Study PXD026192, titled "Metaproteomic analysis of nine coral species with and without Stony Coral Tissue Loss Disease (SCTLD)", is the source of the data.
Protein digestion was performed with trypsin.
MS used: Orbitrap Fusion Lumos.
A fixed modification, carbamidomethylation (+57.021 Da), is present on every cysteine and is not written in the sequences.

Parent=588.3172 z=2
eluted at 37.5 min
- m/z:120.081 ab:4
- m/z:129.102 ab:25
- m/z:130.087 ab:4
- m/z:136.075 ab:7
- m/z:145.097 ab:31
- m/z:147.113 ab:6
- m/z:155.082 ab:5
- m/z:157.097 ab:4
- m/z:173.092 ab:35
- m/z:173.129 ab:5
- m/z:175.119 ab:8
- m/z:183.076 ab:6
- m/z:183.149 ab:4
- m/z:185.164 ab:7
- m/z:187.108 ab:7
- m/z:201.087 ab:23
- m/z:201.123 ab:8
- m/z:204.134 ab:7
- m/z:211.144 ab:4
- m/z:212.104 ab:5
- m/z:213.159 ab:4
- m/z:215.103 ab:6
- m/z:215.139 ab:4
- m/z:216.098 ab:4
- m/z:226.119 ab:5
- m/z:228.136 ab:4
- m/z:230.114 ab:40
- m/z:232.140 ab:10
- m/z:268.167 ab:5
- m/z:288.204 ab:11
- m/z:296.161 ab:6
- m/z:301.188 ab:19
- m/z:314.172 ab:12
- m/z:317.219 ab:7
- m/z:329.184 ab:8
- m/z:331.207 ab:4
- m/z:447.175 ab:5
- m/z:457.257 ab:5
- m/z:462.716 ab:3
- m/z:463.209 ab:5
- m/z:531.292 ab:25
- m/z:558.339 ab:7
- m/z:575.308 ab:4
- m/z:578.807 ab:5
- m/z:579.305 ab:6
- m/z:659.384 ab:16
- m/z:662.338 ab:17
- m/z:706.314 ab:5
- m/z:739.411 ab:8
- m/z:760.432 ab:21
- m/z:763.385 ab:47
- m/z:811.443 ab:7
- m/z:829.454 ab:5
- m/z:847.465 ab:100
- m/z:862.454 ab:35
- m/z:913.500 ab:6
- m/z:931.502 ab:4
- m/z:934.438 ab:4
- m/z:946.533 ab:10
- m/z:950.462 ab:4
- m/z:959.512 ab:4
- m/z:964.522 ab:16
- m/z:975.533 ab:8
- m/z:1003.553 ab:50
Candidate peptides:
* EAIVTSEEIGK (prob. 99%)
Calculated monoisotopic mass: 1174.6081 Da; Precursor error: +10.0 ppm; Intensity explained: 33%; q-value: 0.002; Neutral mass: 1174.620 Da
Explained peaks: 147.113: y1; 204.134: y2; 317.219: y3; 575.308: y5; 662.338: y6; 763.385: y7; 862.454: y8; 975.533: y9; 201.087: b2; 314.172: b3; 129.102: y1-H2O; 130.087: y1-NH3; 187.108: y2-NH3; 183.076: b2-H2O; 296.161: b3-H2O; 173.092: a2; 579.305: prec-H2O^2; 447.175: int TSEE